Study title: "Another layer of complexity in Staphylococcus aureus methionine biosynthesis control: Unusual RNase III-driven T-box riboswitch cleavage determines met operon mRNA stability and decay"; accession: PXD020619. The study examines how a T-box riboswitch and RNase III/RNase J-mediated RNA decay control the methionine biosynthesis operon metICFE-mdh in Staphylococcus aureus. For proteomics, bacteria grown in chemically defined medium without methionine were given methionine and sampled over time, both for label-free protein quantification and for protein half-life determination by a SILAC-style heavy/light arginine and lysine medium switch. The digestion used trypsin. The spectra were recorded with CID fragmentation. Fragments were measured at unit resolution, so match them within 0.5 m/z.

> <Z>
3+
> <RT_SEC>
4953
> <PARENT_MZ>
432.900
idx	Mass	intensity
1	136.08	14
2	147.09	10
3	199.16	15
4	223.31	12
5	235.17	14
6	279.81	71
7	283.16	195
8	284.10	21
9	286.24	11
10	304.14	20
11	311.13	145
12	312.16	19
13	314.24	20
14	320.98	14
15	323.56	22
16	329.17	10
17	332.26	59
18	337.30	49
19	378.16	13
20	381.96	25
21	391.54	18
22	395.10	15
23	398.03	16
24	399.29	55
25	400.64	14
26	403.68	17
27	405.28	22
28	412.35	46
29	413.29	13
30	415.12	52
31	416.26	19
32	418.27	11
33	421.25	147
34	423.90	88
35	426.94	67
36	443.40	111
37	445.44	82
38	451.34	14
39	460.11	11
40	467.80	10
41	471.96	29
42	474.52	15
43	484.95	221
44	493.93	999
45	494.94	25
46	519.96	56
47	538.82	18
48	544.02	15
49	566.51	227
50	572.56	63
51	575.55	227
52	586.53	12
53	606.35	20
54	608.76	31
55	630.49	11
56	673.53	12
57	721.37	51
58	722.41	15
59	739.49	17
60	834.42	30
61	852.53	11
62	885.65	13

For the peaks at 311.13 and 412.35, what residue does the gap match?
The peaks are 101.22 apart, matching threonine (T) with residue mass 101.05.

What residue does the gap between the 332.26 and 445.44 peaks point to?
For a gap of 113.18, the match is leucine or isoleucine (L/I), with residue mass 113.08.

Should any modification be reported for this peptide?
No.

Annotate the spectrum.
332.26 y3 +GKK; 445.44 y4 +I; 279.81 y5++ +I; 337.30 y6++ +D; 443.40 y8++ +PD; 493.93 y9++ +T; 575.55 y10++ +Y; 311.13 b2 +FY; 412.35 b3 +T; 484.95 y9-H2O++; 566.51 y10-H2O++; 606.35 b5-H2O; 721.37 b6-H2O; 834.42 b7-H2O; 283.16 a2; 413.29 b3 13C; 722.41 b6-H2O 13C

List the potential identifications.
FYTPDDIIGKK - 99%

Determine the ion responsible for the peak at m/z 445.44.
The peak at m/z 445.44 comes from y4, that is, the last 4 residues (IGKK), charge 1+.

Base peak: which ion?
At m/z 493.93 the ion is y9++, which denotes the last 9 residues (TPDDIIGKK), charge 2+.

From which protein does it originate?
Methionine--tRNA ligase (metG, P67578), residues 601 to 611.